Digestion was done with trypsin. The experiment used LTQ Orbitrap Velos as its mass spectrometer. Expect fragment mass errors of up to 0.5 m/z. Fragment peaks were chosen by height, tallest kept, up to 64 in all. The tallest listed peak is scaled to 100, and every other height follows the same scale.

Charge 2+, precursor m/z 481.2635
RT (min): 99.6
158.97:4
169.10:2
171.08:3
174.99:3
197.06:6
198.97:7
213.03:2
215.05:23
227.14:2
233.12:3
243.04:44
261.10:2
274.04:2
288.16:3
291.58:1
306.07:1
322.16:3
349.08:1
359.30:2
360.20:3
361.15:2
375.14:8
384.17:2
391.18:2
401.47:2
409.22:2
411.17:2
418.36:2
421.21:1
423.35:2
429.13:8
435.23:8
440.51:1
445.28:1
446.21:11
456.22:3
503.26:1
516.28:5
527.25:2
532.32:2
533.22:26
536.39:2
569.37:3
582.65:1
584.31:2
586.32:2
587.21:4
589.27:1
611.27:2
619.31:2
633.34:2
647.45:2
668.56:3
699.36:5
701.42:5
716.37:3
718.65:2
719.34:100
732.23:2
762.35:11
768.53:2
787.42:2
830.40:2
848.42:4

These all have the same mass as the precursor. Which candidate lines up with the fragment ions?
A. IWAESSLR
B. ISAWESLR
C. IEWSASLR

The answer is C, IEWSASLR.

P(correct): 0.99
Labelled peaks:
158.97  immonium W
174.99  y1
215.05  a2
243.04  b2
288.16  y2
360.20  y6++
375.14  y3
429.13  b3
446.21  y4
533.22  y5
587.21  b5
719.34  y6
787.42  b7
848.42  y7